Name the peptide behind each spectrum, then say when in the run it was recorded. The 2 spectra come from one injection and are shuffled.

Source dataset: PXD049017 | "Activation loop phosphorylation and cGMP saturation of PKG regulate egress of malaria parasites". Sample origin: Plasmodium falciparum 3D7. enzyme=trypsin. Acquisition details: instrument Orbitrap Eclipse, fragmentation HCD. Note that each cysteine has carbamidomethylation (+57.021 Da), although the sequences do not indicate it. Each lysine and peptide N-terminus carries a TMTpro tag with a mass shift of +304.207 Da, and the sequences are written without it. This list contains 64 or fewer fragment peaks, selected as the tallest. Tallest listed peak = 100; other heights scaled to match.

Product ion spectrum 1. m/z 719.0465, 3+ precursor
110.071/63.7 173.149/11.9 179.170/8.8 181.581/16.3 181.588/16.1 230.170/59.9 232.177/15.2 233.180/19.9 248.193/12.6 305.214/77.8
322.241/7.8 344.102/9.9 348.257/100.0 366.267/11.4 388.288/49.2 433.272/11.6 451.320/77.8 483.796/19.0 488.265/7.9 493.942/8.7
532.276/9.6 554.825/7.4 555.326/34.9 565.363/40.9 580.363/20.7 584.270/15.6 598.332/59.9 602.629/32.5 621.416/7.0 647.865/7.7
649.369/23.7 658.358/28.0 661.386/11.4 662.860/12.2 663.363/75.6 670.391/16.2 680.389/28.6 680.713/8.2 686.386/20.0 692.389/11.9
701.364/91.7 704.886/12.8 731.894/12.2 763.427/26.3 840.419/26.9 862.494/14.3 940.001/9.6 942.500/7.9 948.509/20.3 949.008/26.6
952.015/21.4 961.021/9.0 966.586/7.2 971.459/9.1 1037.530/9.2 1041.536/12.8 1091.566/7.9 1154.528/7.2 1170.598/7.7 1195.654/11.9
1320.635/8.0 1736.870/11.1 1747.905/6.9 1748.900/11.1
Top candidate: KNDNDVNS[+79.9663]EK, probability 99%
Labelled peaks:
tag ion	305.214
y1	451.320
b3++	483.796
y2	580.363
b5++	598.332
b6++	647.865
parent-H3PO4+++	686.386
b7++	704.886
y4-H3PO4	763.427
y5-H3PO4	862.494
b3	966.586
y7-H3PO4	1091.566
b5	1195.654
y9-H3PO4	1320.635
Eluted at 39.3 min

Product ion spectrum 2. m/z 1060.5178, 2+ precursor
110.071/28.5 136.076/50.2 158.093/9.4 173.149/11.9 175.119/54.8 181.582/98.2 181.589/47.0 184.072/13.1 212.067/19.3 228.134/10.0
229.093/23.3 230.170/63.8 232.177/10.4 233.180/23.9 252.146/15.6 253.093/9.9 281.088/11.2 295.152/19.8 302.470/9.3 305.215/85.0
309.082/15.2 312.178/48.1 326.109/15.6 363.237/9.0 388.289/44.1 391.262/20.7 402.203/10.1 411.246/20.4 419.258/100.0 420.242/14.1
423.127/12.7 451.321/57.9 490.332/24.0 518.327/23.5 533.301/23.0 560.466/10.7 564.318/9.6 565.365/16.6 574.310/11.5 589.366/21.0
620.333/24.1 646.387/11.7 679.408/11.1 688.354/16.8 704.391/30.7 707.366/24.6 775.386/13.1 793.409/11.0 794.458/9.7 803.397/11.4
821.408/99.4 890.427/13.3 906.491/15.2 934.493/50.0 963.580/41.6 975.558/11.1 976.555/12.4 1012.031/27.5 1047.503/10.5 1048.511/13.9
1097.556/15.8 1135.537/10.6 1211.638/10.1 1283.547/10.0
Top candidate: NVADNNDS[+79.9663]LNNNK, probability 99%
Labelled peaks:
tag ion	305.215
a1	391.262
b1	419.258
y1	451.321
a2	490.332
b2	518.327
y2	565.365
b3	589.366
y3	679.408
b4	704.391
y6-H3PO4	975.558
y6-H3PO4 isotope	976.555
b7	1047.503
Eluted at 46.7 min